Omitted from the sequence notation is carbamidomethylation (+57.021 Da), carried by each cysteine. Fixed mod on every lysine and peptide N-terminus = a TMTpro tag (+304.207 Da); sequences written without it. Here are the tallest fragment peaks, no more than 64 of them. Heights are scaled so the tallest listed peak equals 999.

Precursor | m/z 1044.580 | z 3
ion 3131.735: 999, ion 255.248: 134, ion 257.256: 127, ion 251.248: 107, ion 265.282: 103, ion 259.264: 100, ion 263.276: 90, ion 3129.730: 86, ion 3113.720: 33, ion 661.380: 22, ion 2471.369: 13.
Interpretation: QIDPSLGSQEDFKDLLQSAK - tentative
What each peak is: b3 661.380 | y17 2471.369 | precursor 3131.735

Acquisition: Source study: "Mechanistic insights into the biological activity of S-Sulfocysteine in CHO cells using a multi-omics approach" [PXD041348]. Source organism: Cricetulus griseus. The sample: run type: fraction series; strain: CHO-K1 GS; material: cells; extract: tryptic peptides, high pH reversed-phase fraction; fraction: fraction 3. Digestion enzyme: trypsin. Instrument = timsTOF Pro.